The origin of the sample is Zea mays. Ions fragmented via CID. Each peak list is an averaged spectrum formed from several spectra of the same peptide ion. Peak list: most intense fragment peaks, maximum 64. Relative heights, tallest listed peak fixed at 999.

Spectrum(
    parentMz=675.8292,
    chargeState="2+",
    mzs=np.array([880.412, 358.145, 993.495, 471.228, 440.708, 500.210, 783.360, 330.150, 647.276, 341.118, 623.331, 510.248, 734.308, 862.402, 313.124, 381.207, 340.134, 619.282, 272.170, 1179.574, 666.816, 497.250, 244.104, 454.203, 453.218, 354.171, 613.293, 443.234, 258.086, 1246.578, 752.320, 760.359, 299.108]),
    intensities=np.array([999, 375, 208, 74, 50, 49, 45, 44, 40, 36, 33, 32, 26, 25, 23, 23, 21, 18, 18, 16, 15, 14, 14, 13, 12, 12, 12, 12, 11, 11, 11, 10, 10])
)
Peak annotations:
* 244.104 = int GW
* 258.086 = int PC[+57.0215]
* 330.150 = a3
* 340.134 = b3-H2O
* 341.118 = b3-NH3
* 358.145 = b3
* 381.207 = y3
* 440.708 = y7^2+
* 443.234 = a4
* 453.218 = b4-H2O
* 454.203 = b4-NH3
* 471.228 = b4
* 497.250 = y8^2+
* 500.210 = int PC[+57.0215]LE
* 510.248 = y4
* 623.331 = y5
* 647.276 = int PC[+57.0215]LEF
* 666.816 = parent-H2O^2+
* 734.308 = int PC[+57.0215]LEFS
* 783.360 = y6
* 862.402 = y7-H2O
* 880.412 = y7
* 993.495 = y8
* 1179.574 = y9
Peptide call: NGWIPC[+57.0215]LEFSK (very strong, 99%)
Chemical formula: C62H91N15O17S; Monoisotopic mass: 1349.6438 Da; Matched intensity: 95%; Protein: Ribulose bisphosphate carboxylase small subunit, chloroplastic (RBCS, P05348); Position in protein: 83-93; Organism: Zea mays